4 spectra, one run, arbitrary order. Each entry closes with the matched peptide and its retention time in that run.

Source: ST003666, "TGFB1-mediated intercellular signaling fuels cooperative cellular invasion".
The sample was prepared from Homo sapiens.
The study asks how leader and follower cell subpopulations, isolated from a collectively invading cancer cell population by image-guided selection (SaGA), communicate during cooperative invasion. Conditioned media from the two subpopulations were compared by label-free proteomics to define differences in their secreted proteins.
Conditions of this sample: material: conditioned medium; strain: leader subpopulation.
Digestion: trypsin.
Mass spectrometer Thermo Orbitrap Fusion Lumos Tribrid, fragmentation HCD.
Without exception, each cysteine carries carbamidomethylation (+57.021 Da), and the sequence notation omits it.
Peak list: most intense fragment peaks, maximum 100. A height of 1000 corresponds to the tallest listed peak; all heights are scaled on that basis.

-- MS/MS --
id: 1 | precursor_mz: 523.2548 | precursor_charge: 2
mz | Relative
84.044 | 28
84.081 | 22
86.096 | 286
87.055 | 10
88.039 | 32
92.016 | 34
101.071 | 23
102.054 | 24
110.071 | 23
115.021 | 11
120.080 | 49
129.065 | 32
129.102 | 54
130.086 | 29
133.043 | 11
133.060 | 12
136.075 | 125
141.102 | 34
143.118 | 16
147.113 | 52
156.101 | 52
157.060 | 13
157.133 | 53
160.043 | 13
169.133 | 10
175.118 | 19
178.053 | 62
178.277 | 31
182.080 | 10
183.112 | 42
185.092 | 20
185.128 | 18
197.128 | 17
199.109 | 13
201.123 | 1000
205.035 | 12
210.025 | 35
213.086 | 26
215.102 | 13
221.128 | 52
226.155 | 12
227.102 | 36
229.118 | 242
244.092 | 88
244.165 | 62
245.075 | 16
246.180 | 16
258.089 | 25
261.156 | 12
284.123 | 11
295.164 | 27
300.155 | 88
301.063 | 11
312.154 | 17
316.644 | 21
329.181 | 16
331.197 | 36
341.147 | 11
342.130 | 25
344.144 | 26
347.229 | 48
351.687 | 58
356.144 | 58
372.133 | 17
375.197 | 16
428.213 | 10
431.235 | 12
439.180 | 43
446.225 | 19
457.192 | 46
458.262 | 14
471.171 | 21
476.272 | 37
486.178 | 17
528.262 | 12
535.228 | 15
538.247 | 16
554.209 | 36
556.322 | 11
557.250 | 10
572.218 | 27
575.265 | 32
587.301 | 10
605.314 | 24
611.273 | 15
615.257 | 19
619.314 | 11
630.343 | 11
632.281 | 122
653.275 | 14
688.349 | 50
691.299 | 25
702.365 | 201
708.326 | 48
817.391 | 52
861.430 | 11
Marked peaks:
147.11 y1 +K
246.18 y2 +V
347.23 y3 +T
476.27 y4 +E
605.31 y5 +E
702.37 y6 +P
351.69 y6 2+
817.39 y7 +D
229.12 b2 +DI
344.14 b3 +D
129.10 y1-H2O
130.09 y1-NH3
458.26 y4-H2O
587.30 y5-H2O
88.04 a1
201.12 a2
185.09 internal-DP-CO
199.11 internal-PE-CO
213.09 internal-DP
227.10 internal-PE
342.13 internal-DPE
356.14 internal-PEE
457.19 internal-PEET
471.17 internal-DPEE
84.04 E-H2O immonium
84.08 K-NH3 immonium
86.10 L/I immonium
102.05 E immonium
Peptide candidates:
1. DIDPEETVK [very high]
Recorded at 13.4 min

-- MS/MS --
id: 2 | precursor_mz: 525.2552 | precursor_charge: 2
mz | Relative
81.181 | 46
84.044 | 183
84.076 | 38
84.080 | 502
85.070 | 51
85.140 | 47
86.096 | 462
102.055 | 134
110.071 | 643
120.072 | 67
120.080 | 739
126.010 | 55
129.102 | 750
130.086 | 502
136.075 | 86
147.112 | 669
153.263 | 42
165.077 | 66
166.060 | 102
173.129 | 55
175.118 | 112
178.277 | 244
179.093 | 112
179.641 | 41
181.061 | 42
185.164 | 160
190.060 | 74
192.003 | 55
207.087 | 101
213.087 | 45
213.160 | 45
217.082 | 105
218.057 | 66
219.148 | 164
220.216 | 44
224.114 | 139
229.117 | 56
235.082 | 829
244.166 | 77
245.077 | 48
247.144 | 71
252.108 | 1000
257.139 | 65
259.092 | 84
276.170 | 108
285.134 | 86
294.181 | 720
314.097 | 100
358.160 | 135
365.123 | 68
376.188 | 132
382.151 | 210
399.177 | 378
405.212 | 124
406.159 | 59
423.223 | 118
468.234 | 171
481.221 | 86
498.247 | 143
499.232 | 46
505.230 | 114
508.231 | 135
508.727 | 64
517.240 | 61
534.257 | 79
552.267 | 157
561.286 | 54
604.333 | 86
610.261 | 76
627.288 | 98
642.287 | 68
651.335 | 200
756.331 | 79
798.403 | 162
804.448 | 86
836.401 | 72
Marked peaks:
147.11 y1 +K
294.18 y2 +F
423.22 y3 +E
552.27 y4 +E
651.34 y5 +V
798.40 y6 +F
468.23 y7 2+ +H
252.11 b2 +NH
399.18 b3 +F
498.25 b4 +V
627.29 b5 +E
756.33 b6 +E
129.10 y1-H2O
130.09 y1-NH3
276.17 y2-H2O
405.21 y3-H2O
534.26 y4-H2O
235.08 b2-NH3
382.15 b3-NH3
481.22 b4-NH3
610.26 b5-NH3
224.11 a2
219.15 internal-FV-CO
229.12 internal-VE
247.14 internal-FV
257.14 internal-HF-CO
259.09 internal-EE
285.13 internal-HF
358.16 internal-VEE
376.19 internal-FVE
406.16 internal-EEF
505.23 internal-FVEE
84.04 E-H2O immonium
84.08 K-NH3 immonium
102.06 E immonium
110.07 H immonium
120.08 F immonium
Peptide candidates:
1. NHFVEEFK [very high]
Recorded at 10.2 min

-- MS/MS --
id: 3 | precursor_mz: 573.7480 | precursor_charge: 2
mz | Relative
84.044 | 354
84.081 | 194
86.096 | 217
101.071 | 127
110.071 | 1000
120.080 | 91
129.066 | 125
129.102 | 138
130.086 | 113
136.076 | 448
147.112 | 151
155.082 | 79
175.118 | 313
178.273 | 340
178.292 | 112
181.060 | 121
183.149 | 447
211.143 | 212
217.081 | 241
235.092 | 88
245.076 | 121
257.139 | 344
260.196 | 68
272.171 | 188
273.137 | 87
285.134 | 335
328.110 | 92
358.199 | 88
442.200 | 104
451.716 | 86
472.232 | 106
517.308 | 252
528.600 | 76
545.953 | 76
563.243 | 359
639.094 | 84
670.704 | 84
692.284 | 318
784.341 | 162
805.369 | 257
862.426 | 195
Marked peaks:
175.12 y1 +R
563.24 y5
692.28 y6 +E
805.37 y7 +L
451.72 y8 2+ +P
245.08 b2 +DE
217.08 a2
84.04 E-H2O immonium
86.10 L/I immonium
Peptide candidates:
1. DEPLEGSEDR [very high]
Recorded at 6.6 min

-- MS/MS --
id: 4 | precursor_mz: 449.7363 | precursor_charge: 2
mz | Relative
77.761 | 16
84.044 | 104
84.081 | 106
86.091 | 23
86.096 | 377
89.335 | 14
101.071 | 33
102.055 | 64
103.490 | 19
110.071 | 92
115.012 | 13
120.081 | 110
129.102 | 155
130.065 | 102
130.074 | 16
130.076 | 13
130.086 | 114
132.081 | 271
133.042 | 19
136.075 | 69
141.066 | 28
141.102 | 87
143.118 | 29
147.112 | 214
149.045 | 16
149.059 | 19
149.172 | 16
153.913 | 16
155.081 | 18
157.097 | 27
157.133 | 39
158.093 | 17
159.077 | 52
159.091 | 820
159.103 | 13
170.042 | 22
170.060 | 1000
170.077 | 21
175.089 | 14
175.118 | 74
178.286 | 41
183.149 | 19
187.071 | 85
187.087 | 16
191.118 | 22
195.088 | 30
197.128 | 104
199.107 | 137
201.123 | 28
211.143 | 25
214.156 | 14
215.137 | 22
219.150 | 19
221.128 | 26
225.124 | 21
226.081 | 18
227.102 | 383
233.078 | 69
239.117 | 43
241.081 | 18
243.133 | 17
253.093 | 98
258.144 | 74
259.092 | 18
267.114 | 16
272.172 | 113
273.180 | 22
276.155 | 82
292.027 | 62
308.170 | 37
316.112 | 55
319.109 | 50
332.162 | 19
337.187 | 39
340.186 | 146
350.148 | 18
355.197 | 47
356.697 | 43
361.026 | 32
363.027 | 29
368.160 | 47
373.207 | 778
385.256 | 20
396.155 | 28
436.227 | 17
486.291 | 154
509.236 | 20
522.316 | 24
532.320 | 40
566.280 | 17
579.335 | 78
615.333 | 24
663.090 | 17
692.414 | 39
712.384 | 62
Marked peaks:
147.11 y1 +K
276.16 y2 +E
373.21 y3 +P
486.29 y4 +L
615.33 y5 +E
308.17 y5 2+
712.38 y6 +P
356.70 y6 2+
129.10 y1-H2O
130.09 y1-NH3
258.14 y2-H2O
355.20 y3-H2O
340.19 internal-PEL
566.28 internal-PELPE
84.04 E-H2O immonium
84.08 K-NH3 immonium
86.10 L/I immonium
102.06 E immonium
159.09 W immonium
Peptide candidates:
1. WPELPEK [very high]
Recorded at 22.9 min